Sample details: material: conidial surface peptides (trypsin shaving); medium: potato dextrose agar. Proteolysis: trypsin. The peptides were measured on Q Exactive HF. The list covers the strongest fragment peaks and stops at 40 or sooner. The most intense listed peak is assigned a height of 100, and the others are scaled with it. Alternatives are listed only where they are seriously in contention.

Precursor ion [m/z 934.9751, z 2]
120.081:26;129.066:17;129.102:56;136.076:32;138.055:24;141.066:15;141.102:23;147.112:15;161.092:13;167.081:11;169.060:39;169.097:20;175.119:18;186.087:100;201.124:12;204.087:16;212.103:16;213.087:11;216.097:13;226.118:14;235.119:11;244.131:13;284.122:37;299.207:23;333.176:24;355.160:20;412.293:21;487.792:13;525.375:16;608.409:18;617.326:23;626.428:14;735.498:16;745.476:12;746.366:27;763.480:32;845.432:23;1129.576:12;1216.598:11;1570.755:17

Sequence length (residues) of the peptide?
Length: 19 residues.

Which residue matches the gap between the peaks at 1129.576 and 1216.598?
The interval measures 87.022 and matches serine (S), residue mass 87.032.

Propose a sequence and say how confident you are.
GQIPADASGNLVEGNIGEK (99%)

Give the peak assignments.
147.112 -> y1 | 333.176 -> y3 | 617.326 -> y6 | 746.366 -> y7 | 845.432 -> y8 | 1129.576 -> y11 | 1216.598 -> y12 | 1570.755 -> y16 | 186.087 -> b2 | 129.102 -> y1-H2O | 169.060 -> b2-NH3 | 216.097 -> internal ASG | 284.122 -> internal PAD | 355.160 -> internal PADA

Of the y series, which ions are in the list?
y1, y3, y6, y7, y8, y11, y12 and y16.

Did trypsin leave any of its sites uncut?
Zero missed sites.